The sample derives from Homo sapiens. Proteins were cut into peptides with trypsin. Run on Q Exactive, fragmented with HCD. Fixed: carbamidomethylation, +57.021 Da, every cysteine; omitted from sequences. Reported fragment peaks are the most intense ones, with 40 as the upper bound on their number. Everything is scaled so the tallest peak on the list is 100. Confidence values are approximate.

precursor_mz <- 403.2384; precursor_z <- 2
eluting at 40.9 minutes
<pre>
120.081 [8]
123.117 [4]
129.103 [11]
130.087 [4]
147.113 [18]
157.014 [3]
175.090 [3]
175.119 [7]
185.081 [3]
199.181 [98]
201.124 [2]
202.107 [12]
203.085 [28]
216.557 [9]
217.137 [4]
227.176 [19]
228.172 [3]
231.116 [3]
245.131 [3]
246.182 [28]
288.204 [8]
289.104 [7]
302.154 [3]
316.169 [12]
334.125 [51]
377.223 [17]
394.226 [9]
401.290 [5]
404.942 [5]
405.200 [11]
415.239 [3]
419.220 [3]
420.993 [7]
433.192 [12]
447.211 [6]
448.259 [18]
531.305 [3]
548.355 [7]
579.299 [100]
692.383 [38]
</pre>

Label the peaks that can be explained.
mz,ion
147.113,y1+ +K
246.182,y2+ +V
377.223,y3+ +M
448.259,y4+ +A
579.299,y5+ +M
692.383,y6+ +I
227.176,b2+ +II
129.103,y1-H2O+
130.087,y1-NH3+
228.172,y2-H2O+
199.181,a2+
175.090,internal-MA-CO
203.085,internal-MA
217.137,internal-IM-CO
231.116,internal-MV
245.131,internal-IM
302.154,internal-AMV
316.169,internal-IMA
334.125,internal-MAM
433.192,internal-MAMV
447.211,internal-IMAM

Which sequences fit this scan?
IIMAMVK (0.99)

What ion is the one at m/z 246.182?
mz=246.182; ion=y2+; description=the last 2 residues (VK), charge 1+

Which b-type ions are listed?
b2.

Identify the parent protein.
Adenylosuccinate lyase (ADSL, P30566), residues 385 to 391.